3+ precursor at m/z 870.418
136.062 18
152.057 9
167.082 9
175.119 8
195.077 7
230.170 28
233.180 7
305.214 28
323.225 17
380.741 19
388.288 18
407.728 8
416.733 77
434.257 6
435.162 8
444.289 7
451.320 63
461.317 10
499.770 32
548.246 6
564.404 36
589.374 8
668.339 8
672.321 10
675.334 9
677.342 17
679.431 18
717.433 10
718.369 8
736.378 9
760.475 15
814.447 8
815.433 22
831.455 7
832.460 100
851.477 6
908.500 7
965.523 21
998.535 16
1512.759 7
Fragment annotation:
305.214 → cleaved tag
407.728 → b4-H2O++
416.733 → b4++
451.320 → y1
461.317 → b1
499.770 → b6-H3PO4++
564.404 → y2
589.374 → b2
679.431 → y3
717.433 → b3
814.447 → b4-H2O
815.433 → b4-NH3
832.460 → b4
851.477 → y5
908.500 → y6
965.523 → y7
998.535 → b6-H3PO4
Likeliest peptide: [TMTpro]-RQQDPS[Phospho]PGS[Phospho]NLGGGDDLK[TMTpro]
Assignment confidence: very strong
Chemical formula: C90[13C]14H173N27[15N]4O42P2
Theoretical neutral mass: 2608.2181 Da
Share of listed intensity explained: 65%
Measured neutral mass: 2608.232 Da
Residues the ladder does not order: P5-L11, G14-D15

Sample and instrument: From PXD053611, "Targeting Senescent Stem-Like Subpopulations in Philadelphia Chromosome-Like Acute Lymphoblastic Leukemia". In terms of species, the sample is from Mus musculus. The sample: run type: fraction series; material: leukemia cells from xenograft; health: CRLF2-rearranged Ph-like B-cell acute lymphoblastic leukemia; treatment: ruxolitinib in vivo; extract: TiO2 phosphopeptide enrichment; mixed channels: ruxolitinib 0, 3, 7, 28, 56 days in two xenograft models; fraction: 2. The peptides result from digestion with trypsin. Setup: Q Exactive HF, HCD.